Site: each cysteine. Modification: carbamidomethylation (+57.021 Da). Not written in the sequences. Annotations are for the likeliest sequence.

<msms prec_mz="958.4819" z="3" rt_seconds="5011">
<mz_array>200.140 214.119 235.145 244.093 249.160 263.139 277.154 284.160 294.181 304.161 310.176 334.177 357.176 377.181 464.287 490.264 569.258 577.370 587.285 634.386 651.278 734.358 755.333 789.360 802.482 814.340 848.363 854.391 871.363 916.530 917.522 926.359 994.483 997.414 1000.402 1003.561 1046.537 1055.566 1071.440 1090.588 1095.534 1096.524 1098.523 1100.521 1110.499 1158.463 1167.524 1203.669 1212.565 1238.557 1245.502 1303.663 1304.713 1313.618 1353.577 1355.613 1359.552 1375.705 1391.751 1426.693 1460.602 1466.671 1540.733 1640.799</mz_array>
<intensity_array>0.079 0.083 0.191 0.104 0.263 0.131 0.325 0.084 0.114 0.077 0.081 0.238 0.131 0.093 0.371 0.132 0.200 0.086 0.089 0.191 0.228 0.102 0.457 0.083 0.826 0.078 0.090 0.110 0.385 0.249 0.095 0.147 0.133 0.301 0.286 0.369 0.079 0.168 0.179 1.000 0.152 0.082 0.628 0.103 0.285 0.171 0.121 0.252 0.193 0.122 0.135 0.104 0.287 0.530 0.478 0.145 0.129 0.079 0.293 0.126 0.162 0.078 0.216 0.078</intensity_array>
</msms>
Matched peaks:
- a2, 235.145
- int. GAD, 244.093
- b2, 263.139
- y2-NH3, 277.154
- y2, 294.181
- b3, 334.177
- int. LGAD, 357.176
- y4, 464.287
- y5, 577.370
- y6, 634.386
- y8, 802.482
- y9, 916.530
- y10, 1003.561
- y11, 1090.588
- y12, 1203.669
- y13, 1304.713
- y14, 1391.751
Suggested sequence: YVAM[+15.9949]GGAM[+15.9949]EALGADISTISSNPAGIGLFK, 90%
Mass error: +8.8 ppm; Explained intensity: 39%; Bonds covered: 13 of 28; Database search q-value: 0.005; From protein: Uncharacterized protein (PBR_0146, D8DXW1); Position in protein: 40-68; Organism: Segatella baroniae; Observed mass: 2872.424 Da
Further peaks fit a co-eluting peptide: LYVNITNPFVWGSDYK (2+), giving y2 310.176, b4 490.264, y5 569.258, y6 755.333, y9 1098.523, y10 1212.565, y11 1313.618, y12 1426.693, y13 1540.733

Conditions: Species sampled: Segatella baroniae B14. Sample details: strain: B14; material: cells; medium: M2-B. Digestion protease: trypsin. Recorded with HCD fragmentation (instrument: Q Exactive HF).